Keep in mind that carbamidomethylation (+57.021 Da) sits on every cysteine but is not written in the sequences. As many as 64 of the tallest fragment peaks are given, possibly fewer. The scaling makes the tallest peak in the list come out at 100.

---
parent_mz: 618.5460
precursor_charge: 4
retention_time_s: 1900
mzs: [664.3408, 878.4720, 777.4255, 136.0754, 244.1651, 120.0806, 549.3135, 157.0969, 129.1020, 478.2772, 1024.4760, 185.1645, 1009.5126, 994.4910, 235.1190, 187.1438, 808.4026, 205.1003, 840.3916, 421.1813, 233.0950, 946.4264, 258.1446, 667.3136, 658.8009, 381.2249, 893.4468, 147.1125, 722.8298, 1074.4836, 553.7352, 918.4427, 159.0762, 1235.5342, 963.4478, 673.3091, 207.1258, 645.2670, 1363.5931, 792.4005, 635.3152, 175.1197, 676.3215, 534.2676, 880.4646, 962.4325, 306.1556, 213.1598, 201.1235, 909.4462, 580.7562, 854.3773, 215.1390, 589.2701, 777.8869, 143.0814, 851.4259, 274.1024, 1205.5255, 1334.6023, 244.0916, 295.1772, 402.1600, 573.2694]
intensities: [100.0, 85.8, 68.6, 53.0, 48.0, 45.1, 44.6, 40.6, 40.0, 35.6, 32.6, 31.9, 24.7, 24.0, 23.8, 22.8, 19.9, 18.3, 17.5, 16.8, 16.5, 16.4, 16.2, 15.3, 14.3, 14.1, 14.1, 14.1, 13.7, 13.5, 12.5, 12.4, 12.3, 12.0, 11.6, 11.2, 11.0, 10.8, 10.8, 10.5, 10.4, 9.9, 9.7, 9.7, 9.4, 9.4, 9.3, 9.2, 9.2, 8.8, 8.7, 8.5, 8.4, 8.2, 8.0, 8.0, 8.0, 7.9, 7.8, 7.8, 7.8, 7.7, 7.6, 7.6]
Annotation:
* 147.1125 = y1
* 244.1651 = y2
* 381.2249 = y3
* 478.2772 = y4
* 549.3135 = y5
* 664.3408 = y6
* 777.4255 = y7
* 878.4720 = y8
* 1009.5126 = y9
* 157.0969 = b2
* 258.1446 = b3
* 1334.6023 = b13
* 573.2694 = b6-H2O
* 658.8009 = b13-H2O 2+
* 722.8298 = b14-H2O 2+
* 129.1020 = a2
* 159.0762 = int. GT
* 187.1438 = int. TL-CO
* 201.1235 = int. TV
* 205.1003 = int. TM-CO
* 207.1258 = int. PH-CO
* 215.1390 = int. TL
* 233.0950 = int. TM
* 235.1190 = int. PH
* 244.0916 = int. DQ
* 274.1024 = int. TGD
* 306.1556 = int. APH
* 402.1600 = int. TGDQ
* 421.1813 = int. DAPH
* 136.0754 = Y immonium
Shortlist:
#1 VGTMTTVHAYTGDQMTLDAPHPK | 99%
Modified residues: none
Elemental formula: C106H167N29O35S2
Error: -2.9 ppm
Matched intensity: 63%
Backbone bonds with an ion: 12 of 22
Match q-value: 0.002
Neutral mass: 2470.155 Da

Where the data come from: Proteolysis was carried out with trypsin. Recorded with HCD fragmentation (instrument: Q Exactive HF).